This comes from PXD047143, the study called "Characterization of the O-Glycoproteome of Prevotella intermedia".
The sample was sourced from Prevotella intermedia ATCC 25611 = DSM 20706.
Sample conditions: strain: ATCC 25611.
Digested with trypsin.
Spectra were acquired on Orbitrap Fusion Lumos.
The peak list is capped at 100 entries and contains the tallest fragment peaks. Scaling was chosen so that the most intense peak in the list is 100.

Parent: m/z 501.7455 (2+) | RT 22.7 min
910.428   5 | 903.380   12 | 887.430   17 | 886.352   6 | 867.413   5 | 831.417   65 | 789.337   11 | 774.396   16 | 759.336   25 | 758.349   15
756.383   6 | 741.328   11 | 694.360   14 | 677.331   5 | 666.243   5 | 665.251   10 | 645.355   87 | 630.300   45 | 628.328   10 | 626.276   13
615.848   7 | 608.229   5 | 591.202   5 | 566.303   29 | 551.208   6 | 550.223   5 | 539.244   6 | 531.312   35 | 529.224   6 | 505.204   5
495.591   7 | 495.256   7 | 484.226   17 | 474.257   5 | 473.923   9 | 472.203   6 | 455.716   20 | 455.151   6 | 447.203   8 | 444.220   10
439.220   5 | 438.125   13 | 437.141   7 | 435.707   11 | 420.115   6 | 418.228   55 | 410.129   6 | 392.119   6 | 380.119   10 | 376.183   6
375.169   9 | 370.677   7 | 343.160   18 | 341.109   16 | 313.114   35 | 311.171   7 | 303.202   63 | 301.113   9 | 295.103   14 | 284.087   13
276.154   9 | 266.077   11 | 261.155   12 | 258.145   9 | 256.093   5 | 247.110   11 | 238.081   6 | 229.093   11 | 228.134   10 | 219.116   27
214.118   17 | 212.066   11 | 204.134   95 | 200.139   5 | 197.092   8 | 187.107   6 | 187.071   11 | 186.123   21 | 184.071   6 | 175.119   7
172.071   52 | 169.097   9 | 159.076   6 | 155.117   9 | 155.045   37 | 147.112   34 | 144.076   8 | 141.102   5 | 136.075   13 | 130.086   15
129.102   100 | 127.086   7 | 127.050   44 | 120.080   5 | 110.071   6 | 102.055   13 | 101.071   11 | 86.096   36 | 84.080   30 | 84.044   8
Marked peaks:
  147.112 y1 +K
  204.134 y2 +G
  303.202 y3 +V
  418.228 y4 +D
  531.312 y5 +L
  645.355 y6 +N
  774.396 y7 +E
  831.417 y8 +G
  172.071 b2 +GN
  229.093 b3 +G
  129.102 y1-H2O
  130.086 y1-NH3
  186.123 y2-H2O
  187.107 y2-NH3
  628.328 y6-NH3
  756.383 y7-H2O
  155.045 b2-NH3
  212.066 b3-NH3
  341.109 b4-NH3
  455.151 b5-NH3
  144.076 a2
  159.076 int GE-CO
  187.071 int GE
  200.139 int NL-CO
  228.134 int NL
  301.113 int NGE
  343.160 int NLD
  472.203 int ENLD
  84.044 E-H2O immonium
  84.080 K-NH3 immonium
  86.096 L/I immonium
  102.055 E immonium
Putative peptide: GNGENLDVGK (99%)
Modifications: none; Elemental formula: C40H67N13O17; Theoretical neutral mass: 1001.4778 Da; Precursor error: -1.3 ppm; Intensity explained: 55%; Bonds covered: 8 of 9; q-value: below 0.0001; Order not fixed by the main ion series: G1-N2
Another precursor seems to contribute: VNYSYDNK (2+, m/z 501.73): b2 214.118, y2 261.155, y3 376.183, y4 539.244, y5 626.276, y6 789.337, y7 903.380